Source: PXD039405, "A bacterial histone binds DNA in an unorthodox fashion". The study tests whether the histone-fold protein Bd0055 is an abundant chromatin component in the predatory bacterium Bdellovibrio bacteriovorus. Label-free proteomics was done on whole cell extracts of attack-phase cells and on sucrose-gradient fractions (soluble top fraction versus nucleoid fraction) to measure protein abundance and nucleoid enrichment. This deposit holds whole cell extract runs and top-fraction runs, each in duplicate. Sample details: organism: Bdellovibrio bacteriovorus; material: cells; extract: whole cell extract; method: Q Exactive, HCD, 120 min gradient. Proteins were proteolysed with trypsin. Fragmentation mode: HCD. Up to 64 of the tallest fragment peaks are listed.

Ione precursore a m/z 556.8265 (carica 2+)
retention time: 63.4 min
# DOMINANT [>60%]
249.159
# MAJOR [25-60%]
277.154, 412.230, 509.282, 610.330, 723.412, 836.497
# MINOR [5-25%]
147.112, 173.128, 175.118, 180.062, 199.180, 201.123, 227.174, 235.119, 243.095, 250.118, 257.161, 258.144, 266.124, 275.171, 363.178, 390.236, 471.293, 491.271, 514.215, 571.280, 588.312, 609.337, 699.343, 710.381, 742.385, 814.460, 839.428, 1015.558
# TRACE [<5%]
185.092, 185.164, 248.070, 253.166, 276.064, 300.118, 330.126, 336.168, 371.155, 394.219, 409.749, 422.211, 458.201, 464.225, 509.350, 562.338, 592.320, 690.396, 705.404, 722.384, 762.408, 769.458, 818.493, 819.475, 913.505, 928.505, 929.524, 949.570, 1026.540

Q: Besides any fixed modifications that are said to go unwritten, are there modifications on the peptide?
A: No, there is none to report.

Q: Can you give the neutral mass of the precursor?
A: From (m/z − 1.00728) × 2 we get 1111.638 Da.

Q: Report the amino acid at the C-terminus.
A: The residue is lysine (K).

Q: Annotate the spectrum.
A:
147.112  y1 +K
275.171  y2 +Q
412.230  y3 +H
509.282  y4 +P
610.330  y5 +T
723.412  y6 +L
836.497  y7 +L
277.154  b2 +YL
390.236  b3 +L
257.161  y2-H2O
258.144  y2-NH3
394.219  y3-H2O
491.271  y4-H2O
592.320  y5-H2O
705.404  y6-H2O
818.493  y7-H2O
819.475  y7-NH3
409.749  y7-H2O++
249.159  a2
199.180  int. LL-CO
227.174  int. LL
235.119  int. PH
266.124  int. HQ
336.168  int. TPH
363.178  int. PHQ
464.225  int. TPHQ

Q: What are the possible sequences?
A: YLLLTPHQK
How sure: 99%

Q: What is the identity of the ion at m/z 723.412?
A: The ion y6 gives the peak at m/z 723.412; it corresponds to the last 6 residues (LTPHQK), charge 1+.

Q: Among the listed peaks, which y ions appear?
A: y1, y2, y3, y4, y5, y6 and y7.

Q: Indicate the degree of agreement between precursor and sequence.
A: From the calculated m/z, 556.8268, an error of -0.5 ppm follows.